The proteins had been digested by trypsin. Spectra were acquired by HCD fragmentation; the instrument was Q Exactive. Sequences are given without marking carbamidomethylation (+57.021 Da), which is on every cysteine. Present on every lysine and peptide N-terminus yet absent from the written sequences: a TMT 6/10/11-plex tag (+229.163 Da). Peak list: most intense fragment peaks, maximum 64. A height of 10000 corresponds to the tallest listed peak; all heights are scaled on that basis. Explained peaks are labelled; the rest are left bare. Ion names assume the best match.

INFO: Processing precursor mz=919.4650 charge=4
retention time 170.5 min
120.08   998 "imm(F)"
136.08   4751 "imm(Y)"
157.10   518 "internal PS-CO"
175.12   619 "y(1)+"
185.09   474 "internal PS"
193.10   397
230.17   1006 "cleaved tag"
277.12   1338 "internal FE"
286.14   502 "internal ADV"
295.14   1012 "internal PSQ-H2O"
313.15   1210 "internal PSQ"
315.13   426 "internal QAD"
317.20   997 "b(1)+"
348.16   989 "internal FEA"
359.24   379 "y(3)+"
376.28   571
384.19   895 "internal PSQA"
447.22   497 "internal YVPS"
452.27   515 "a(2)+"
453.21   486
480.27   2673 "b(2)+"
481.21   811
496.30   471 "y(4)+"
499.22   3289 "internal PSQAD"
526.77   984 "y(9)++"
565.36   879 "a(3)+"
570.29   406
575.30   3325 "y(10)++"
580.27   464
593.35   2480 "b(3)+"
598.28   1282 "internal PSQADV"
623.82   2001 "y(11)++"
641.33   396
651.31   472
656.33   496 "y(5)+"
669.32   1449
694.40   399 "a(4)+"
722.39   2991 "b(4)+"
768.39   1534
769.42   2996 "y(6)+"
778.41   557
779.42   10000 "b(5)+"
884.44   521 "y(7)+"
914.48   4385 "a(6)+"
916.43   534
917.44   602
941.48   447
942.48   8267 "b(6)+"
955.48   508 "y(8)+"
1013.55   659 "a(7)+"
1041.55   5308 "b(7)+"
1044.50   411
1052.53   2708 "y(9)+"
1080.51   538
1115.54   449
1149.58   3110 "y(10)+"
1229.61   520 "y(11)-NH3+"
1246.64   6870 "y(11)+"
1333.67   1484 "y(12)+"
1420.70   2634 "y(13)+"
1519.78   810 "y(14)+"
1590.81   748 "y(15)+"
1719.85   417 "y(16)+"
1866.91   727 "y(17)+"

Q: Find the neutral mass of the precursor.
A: 3673.831 Da, the result of (m/z minus 1.00728) times 4.

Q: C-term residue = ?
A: Arginine, i.e. R.

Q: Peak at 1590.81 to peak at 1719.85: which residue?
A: A difference of 129.04 is observed; it matches glutamate (E), residue mass 129.04.

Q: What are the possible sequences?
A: SYIEGYVPSQADVAVFEAVSSPPPADLCHALR
Match confidence: almost certain

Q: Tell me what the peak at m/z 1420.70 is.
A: Peak at m/z 1420.70, assigned y(13)+: the last 13 residues (SSPPPADLCHALR), charge 1+.

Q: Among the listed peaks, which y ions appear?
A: y1, y3, y4, y5, y6, y7, y8, y9, y10, y11, y12, y13, y14, y15, y16 and y17.

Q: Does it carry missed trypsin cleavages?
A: No missed sites.

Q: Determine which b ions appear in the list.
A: b1, b2, b3, b4, b5, b6 and b7.